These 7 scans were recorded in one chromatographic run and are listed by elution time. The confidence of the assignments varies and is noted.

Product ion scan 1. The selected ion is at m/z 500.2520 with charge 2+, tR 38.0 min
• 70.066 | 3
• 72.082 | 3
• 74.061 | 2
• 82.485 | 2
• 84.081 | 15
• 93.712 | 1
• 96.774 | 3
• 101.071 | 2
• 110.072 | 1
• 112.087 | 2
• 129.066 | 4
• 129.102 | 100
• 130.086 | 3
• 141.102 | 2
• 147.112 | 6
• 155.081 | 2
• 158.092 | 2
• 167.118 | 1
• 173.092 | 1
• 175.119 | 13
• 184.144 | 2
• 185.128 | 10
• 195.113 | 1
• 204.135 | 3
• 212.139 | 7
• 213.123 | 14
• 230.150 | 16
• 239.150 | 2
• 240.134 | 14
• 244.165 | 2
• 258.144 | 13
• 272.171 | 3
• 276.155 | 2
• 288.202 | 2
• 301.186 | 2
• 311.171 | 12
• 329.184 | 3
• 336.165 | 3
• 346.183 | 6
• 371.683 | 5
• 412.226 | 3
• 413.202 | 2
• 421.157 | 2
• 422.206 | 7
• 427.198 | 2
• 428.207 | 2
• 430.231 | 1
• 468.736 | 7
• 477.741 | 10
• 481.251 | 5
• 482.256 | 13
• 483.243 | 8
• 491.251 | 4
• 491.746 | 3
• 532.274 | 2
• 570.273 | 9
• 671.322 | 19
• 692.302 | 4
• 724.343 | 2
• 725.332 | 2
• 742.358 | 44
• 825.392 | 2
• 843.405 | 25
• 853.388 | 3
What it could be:
1. [Carbamidomethyl]-VTATSHGNR [70%]
2. something unlisted [30%]
Fragment matches: 129.102 = a1 | 742.358 = y7 | 843.405 = y8 | 671.322 = y6 | 230.150 = a2 | 240.134 = b2-H2O | 175.119 = y1 | 258.144 = b2 | 311.171 = b3-H2O | 570.273 = y5 | 483.243 = y4 | 422.206 = y8 2+ | 346.183 = y3 | 371.683 = y7 2+ | 491.251 = parent-H2O 2+ | 336.165 = y6 2+ | 72.082 = immonium V | 329.184 = b3 | 825.392 = b8 | 725.332 = y7-NH3 | 74.061 = immonium T | 155.081 = internal TA-H2O | 724.343 = y7-H2O | 112.087 = immonium R-NH3 | 158.092 = y1-NH3 | 301.186 = a3 | 110.072 = immonium H | 173.092 = internal TA | 430.231 = b4

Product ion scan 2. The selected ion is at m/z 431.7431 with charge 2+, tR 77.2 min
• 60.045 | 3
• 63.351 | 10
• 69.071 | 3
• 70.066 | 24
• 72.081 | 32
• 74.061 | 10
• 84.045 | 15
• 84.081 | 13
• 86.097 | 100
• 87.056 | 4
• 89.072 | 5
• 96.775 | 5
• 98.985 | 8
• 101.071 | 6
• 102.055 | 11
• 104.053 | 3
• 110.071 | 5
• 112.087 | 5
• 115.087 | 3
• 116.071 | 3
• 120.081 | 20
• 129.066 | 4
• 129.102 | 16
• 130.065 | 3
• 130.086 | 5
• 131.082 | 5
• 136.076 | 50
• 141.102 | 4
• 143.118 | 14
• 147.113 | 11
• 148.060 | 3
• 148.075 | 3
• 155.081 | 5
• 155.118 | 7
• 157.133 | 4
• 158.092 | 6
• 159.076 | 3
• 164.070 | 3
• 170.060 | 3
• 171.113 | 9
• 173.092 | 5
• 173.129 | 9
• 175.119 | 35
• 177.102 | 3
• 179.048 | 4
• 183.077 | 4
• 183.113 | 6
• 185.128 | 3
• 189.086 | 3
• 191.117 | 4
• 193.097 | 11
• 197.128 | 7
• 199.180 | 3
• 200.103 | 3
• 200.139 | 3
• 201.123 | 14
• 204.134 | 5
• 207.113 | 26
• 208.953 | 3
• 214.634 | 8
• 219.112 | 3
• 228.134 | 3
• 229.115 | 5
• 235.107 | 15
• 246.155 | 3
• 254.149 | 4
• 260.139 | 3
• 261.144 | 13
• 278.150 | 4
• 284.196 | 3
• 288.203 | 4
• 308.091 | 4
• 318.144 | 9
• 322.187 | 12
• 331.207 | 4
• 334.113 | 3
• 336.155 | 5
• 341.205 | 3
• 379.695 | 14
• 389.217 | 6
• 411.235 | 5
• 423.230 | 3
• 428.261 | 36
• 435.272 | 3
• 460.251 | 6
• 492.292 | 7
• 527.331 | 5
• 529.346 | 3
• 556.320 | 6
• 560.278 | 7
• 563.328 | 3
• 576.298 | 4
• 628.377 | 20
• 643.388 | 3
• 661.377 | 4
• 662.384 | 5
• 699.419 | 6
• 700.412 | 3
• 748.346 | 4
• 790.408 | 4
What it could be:
1. YATVPGVR [99%]
Mods: none; Monoisotopic mass: 861.4709 Da; Termini: one end was not made by the enzyme
Fragment matches: 136.076 = immonium Y | 428.261 = y4 | 175.119 = y1 | 72.081 = immonium V | 207.113 = a2 | 70.066 = immonium P | 628.377 = y6 | 235.107 = b2 | 74.061 = immonium T | 318.144 = b3-H2O | 214.634 = y4 2+ | 158.092 = y1-NH3 | 699.419 = y7 | 527.331 = y5 | 336.155 = b3 | 112.087 = immonium R-NH3 | 411.235 = y4-NH3 | 254.149 = internal VPG | 331.207 = y3 | 341.205 = y7-H2O 2+ | 423.230 = parent-NH3 2+

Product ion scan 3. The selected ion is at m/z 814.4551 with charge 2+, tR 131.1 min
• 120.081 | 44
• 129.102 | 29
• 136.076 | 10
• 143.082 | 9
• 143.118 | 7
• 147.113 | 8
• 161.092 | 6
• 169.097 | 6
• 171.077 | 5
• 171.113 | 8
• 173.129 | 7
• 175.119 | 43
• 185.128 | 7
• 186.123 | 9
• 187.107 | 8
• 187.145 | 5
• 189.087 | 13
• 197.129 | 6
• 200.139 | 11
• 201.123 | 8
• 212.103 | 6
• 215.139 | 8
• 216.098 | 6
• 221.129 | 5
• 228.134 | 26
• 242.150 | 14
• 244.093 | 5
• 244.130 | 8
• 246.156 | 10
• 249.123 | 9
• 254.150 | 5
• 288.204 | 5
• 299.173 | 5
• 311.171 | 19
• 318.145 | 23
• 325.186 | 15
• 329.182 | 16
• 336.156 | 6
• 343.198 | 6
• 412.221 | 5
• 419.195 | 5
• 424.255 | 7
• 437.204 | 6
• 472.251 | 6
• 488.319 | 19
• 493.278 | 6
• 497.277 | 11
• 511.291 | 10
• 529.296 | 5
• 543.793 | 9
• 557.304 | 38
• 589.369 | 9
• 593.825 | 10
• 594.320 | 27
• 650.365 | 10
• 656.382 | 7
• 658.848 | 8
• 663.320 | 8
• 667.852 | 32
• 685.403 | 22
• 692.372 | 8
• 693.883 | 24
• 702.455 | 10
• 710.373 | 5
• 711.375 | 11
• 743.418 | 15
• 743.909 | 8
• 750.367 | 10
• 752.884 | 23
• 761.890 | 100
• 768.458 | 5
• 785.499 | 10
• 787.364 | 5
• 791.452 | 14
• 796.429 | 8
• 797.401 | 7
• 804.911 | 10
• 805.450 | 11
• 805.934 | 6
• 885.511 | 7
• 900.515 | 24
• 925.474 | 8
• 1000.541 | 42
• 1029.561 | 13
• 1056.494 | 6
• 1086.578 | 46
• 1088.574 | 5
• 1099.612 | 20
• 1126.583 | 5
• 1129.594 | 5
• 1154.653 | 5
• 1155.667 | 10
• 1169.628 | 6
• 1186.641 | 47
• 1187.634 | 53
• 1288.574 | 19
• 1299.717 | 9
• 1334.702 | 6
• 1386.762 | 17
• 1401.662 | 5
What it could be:
1. AAVSLSVS[Formyl]TVKPLGDR [85%]
2. something unlisted [15%]
Mods: formylation on S8; Monoisotopic mass: 1626.8941 Da
Fragment matches: 1187.634 = y11 isotope | 1186.641 = y11 | 175.119 = y1 | 1000.541 = y9 | 557.304 = y5 | 693.883 = y13 2+ | 685.403 = y6 | 1099.612 = y10 | 311.171 = b4-H2O | 1386.762 = y13 | 329.182 = b4 | 743.418 = y14 2+ | 242.150 = b3 | 805.450 = parent-H2O 2+ | 593.825 = y11 2+ | 650.365 = y12 2+ | 511.291 = b6-H2O | 1299.717 = y12 | 143.082 = b2 | 424.255 = b5-H2O | 885.511 = y8 | 1169.628 = y11-NH3 | 805.934 = parent-NH3 2+ | 529.296 = b6

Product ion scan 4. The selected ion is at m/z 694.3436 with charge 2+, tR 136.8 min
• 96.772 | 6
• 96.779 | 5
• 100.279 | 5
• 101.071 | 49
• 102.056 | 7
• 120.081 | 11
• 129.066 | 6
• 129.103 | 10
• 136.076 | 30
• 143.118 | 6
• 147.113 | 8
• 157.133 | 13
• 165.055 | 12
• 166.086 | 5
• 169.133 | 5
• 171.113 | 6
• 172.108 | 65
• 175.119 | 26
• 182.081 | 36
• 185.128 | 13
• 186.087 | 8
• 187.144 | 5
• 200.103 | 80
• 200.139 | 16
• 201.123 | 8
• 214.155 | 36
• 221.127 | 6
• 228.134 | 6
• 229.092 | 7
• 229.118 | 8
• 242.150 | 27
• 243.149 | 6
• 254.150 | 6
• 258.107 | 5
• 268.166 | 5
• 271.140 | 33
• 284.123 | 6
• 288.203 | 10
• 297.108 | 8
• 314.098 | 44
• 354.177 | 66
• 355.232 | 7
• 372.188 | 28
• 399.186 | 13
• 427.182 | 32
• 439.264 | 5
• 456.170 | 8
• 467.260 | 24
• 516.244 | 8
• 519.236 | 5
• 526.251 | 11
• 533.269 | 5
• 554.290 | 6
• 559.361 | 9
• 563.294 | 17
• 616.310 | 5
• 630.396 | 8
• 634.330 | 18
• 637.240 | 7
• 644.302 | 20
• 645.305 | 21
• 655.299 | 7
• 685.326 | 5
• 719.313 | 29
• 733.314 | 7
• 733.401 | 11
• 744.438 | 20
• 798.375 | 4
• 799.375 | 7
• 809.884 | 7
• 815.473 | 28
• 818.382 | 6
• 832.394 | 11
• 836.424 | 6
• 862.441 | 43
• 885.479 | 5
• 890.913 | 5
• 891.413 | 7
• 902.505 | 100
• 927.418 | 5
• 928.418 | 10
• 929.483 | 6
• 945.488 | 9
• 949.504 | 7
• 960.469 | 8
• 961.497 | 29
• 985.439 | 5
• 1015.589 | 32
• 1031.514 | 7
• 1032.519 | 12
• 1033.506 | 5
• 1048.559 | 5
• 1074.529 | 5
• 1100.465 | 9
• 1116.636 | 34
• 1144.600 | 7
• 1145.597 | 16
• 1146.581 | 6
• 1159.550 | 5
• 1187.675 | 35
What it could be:
1. [Delta:H(2)C(2)]-DGDLVEVAPGYAR [85%]
2. something unlisted [15%]
Mods: an acetaldehyde adduct on the N-terminus; Monoisotopic mass: 1386.6779 Da
Fragment matches: 314.098 = b3 | 862.441 = y8 | 427.182 = b4 | 136.076 = immonium Y | 175.119 = y1 | 634.330 = y6 | 563.294 = y5 | 399.186 = a4 | 733.401 = y7 | 526.251 = b5 | 102.056 = immonium E | 655.299 = b6

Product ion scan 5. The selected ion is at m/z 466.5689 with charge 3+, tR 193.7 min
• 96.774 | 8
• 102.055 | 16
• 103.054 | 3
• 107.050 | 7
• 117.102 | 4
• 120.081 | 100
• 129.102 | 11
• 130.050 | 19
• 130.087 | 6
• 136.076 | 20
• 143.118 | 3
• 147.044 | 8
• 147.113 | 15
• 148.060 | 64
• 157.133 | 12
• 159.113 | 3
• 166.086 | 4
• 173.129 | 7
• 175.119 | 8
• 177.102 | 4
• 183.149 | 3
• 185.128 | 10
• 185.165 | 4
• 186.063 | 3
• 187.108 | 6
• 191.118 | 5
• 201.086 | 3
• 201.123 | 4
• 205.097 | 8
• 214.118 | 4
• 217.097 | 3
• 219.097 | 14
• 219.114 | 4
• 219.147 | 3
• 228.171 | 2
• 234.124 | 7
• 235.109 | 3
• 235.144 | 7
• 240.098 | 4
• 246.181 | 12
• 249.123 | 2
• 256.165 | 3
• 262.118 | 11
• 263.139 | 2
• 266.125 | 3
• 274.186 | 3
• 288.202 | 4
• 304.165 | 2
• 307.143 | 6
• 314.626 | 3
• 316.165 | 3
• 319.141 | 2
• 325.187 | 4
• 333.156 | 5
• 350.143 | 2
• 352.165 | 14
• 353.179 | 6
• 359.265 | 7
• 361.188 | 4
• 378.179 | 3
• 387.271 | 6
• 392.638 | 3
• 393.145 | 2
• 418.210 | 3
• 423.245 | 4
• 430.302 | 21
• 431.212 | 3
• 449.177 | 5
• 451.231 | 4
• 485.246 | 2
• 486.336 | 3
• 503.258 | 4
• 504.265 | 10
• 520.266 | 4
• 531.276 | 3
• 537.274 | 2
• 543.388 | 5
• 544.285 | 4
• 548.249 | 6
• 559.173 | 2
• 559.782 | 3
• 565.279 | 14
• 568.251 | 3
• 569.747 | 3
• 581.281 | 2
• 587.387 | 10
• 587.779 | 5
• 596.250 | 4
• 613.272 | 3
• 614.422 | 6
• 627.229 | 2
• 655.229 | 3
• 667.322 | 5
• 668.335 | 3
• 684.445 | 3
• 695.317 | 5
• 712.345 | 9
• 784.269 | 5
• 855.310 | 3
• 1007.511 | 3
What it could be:
1. VYEPLEAIALVK and an iron(III) ion in place of three protons (+52.911 Da), position not fixed by the fragments [90%]
Fragment matches: 430.302 = y4 | 136.076 = immonium Y | 102.055 = immonium E | 147.113 = y1 | 246.181 = y2 | 129.102 = y1-H2O | 359.265 = y3 | 235.144 = a2 | 614.422 = y6 | 130.087 = y1-NH3 | 784.269 = b6 | 543.388 = y5 | 855.310 = b7 | 655.229 = b5 | 263.139 = b2 | 228.171 = y2-H2O

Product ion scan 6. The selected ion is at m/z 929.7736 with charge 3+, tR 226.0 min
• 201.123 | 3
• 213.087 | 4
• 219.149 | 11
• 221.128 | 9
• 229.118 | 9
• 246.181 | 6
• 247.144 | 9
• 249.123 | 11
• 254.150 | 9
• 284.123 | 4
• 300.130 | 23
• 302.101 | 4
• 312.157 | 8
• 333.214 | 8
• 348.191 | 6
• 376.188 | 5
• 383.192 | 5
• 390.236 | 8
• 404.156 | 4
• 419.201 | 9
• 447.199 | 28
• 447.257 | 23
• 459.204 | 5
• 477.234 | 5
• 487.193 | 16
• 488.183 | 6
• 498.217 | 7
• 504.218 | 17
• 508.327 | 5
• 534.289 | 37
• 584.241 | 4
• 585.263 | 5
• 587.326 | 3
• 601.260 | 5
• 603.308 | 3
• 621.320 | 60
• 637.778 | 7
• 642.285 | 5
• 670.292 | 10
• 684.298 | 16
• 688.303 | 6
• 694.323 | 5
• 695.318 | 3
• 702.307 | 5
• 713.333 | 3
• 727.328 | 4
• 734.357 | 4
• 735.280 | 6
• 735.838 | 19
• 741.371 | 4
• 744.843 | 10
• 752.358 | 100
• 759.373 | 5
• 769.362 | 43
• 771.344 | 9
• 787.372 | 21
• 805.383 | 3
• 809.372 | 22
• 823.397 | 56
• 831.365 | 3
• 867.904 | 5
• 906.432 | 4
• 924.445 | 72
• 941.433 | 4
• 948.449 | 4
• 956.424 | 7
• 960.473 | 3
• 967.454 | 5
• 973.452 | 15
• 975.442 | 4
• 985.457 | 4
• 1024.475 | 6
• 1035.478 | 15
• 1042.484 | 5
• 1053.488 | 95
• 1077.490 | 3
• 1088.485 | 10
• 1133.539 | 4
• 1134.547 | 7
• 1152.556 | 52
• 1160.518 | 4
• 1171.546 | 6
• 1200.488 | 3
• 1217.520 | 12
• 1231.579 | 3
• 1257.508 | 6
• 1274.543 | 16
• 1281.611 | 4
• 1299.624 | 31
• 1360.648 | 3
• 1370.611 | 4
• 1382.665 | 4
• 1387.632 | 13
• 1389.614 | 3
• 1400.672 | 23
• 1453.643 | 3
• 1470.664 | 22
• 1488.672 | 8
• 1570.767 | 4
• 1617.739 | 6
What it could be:
1. [Carbamidomethyl]-AGNFGPSVWDEGLTFVETAMSSGGSVK [45%]
2. something unlisted [55%]
Fragment matches: 752.358 = y8 | 1053.488 = y11 | 924.445 = y10 | 621.320 = y7 | 823.397 = y9 | 1152.556 = y12 | 769.362 = b8-H2O | 534.289 = y6 | 1299.624 = y13 | 447.199 = b4 | 300.130 = b3 | 447.257 = y5 | 1400.672 = y14 | 1470.664 = b14-H2O | 787.372 = b8 | 504.218 = b5 | 1274.543 = b12 | 487.193 = b5-NH3 | 973.452 = b9 | 1035.478 = y11-H2O | 1387.632 = b13 | 1217.520 = b11 | 249.123 = internal TF | 219.149 = internal FV-CO | 670.292 = b7-H2O | 1088.485 = b10 | 419.201 = a4 | 247.144 = internal FV | 229.118 = internal VE | 221.128 = internal TF-CO | 1488.672 = b14 | 390.236 = y4 | 333.214 = y3 | 956.424 = b9-NH3 | 1134.547 = y12-H2O | 688.303 = b7 | 1617.739 = b15-H2O | 348.191 = internal TFV | 246.181 = y2 | 1257.508 = b12-NH3 | 376.188 = internal FVE | 477.234 = internal TFVE | 585.263 = internal PSVWD | 759.373 = a8 | 1281.611 = y13-H2O | 906.432 = y10-H2O | 734.357 = y8-H2O | 1570.767 = y16 | 584.241 = b6-NH3 | 1382.665 = y14-H2O | 1133.539 = y22-H2O 2+ | 1370.611 = b13-NH3 | 603.308 = y7-H2O | 805.383 = y9-H2O | 1200.488 = b11-NH3 | 201.123 = internal VE-CO

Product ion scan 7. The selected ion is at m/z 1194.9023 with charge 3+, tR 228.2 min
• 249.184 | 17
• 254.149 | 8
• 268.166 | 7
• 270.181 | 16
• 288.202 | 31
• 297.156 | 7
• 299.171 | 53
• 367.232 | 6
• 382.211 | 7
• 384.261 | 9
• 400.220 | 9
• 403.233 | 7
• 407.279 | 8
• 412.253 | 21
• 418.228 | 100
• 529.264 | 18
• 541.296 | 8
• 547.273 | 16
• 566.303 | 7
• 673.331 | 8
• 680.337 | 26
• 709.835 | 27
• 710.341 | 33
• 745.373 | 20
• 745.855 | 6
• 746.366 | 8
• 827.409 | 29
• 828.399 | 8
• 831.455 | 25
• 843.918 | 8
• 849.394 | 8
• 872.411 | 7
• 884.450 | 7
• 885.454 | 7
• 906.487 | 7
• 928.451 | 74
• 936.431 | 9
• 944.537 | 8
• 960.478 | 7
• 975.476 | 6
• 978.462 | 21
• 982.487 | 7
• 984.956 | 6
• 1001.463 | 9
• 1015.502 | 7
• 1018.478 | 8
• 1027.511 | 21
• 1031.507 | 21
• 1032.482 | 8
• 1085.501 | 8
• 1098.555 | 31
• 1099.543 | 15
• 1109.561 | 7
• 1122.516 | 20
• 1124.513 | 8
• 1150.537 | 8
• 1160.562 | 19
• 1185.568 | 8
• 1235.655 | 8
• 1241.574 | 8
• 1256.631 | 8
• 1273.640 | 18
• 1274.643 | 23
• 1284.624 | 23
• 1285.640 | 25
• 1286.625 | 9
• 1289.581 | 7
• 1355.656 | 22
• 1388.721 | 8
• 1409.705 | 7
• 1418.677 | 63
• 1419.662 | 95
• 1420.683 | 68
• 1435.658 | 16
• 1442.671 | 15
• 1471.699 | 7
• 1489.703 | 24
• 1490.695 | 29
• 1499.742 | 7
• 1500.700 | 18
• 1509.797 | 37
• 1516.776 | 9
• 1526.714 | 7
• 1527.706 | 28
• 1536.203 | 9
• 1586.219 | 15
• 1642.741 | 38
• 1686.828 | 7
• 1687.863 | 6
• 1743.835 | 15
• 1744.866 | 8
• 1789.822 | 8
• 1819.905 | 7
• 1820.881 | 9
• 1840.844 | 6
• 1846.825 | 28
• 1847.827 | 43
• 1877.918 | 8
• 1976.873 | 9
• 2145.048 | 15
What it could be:
1. IGQITADGQFEILESTDGPVAPQAWNQFEPSSK with a sodium ion in place of a proton (+21.982 Da) (unlocalised) [40%]
2. something unlisted [60%]
Fragment matches: 418.228 = y4 | 1418.677 = y12 | 299.171 = b3 | 1642.741 = y30 2+ | 710.341 = y12 2+ isotope | 1490.695 = y13 isotope | 709.835 = y12 2+ | 1489.703 = y13 | 1274.643 = b12 isotope | 412.253 = b4 | 1031.507 = b10 | 1122.516 = y9 | 1160.562 = b11 | 1273.640 = b12 | 529.264 = y5-H2O | 547.273 = y5 | 1442.671 = y26 2+ | 1586.219 = y29 2+ | 936.431 = y8 | 400.220 = y4-H2O | 384.261 = a4 | 1256.631 = b12-NH3 | 254.149 = internal GPV | 1526.714 = y28-H2O 2+ | 1471.699 = y13-H2O | 297.156 = internal APQ | 885.454 = b9 isotope | 884.450 = b9 | 268.166 = internal PVA | 1840.844 = b17

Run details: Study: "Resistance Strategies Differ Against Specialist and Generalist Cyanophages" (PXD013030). The sample: organism: Synechococcus; treatment: cyanophage infection. Digest: trypsin. The measurements used Q Exactive as the mass spectrometer and HCD for fragmentation.